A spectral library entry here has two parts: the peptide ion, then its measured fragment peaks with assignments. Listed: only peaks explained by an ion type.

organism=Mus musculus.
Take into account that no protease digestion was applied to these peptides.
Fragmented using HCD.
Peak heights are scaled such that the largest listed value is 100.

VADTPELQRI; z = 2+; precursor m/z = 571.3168
(102.055 4) <imm(E)>,
(143.118 40) <a2>,
(171.113 42) <b2>,
(189.087 9) <int(DT-CO)>,
(199.108 3) <int(TP)>,
(217.082 19) <int(DT)>,
(227.103 5) <int(PE)>,
(270.109 3) <int(ADT-H2O)>,
(286.140 25) <b3>,
(288.119 10) <int(ADT)>,
(288.203 6) <y2>,
(359.192 3) <a4>,
(369.177 5) <b4-H2O>,
(378.224 29) <y6++>,
(387.188 13) <b4>,
(416.262 6) <y3>,
(419.743 4) <y7-H2O++>,
(428.748 7) <y7++>,
(477.256 11) <y8-H2O++>,
(512.775 3) <y9-H2O++>,
(529.346 8) <y4>,
(562.309 4) <prec-H2O++>,
(658.389 8) <y5>,
(738.413 3) <y6-NH3>,
(755.441 100) <y6>,
(856.488 20) <y7>,
(953.505 6) <y8-H2O>,
(971.515 42) <y8>,
(1042.553 16) <y9>
Match confidence: near certain

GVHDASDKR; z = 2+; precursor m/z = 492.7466
(110.072 34) <imm(H)>,
(129.103 21) <a2>,
(157.098 2) <b2>,
(175.119 27) <y1>,
(253.094 18) <int(HD)>,
(274.104 7) <int(DAS)>,
(276.146 18) <b3-H2O>,
(294.156 20) <b3>,
(303.214 100) <y2>,
(409.184 9) <b4>,
(414.702 62) <y7++>,
(452.226 3) <a5>,
(480.221 7) <b5>,
(483.742 3) <prec-H2O++>,
(505.273 4) <y4>,
(576.311 18) <y5>,
(654.285 1) <a7>,
(664.270 7) <b7-H2O>,
(682.280 23) <b7>,
(691.338 38) <y6>,
(828.398 8) <y7>
Match confidence: near certain

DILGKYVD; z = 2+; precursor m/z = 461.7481
(134.045 6) <y1>,
(136.076 3) <imm(Y)>,
(186.124 9) <int(GK)>,
(201.124 100) <a2>,
(229.118 18) <b2>,
(233.113 1) <y2>,
(235.144 4) <int(YV-CO)>,
(263.139 5) <int(YV)>,
(299.208 7) <int(LGK)>,
(347.692 1) <y6++>,
(349.187 3) <int(GKY)>,
(396.177 1) <y3>,
(448.256 4) <int(GKYV)>,
(524.272 2) <y4>,
(581.293 7) <y5>,
(690.382 2) <b6>,
(694.378 8) <y6>
Match confidence: near certain

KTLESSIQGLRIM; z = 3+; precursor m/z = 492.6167
(101.072 29) <imm(Q)>,
(102.056 10) <imm(E)>,
(150.059 14) <y1>,
(315.159 10) <b6-NH3++>,
(419.244 11) <y3>,
(532.328 11) <y4>,
(589.350 100) <y5>,
(628.331 33) <b6-H2O>,
(646.341 54) <b6>,
(700.381 33) <y6-NH3>,
(717.408 67) <y6>,
(759.425 18) <b7>
Match confidence: near certain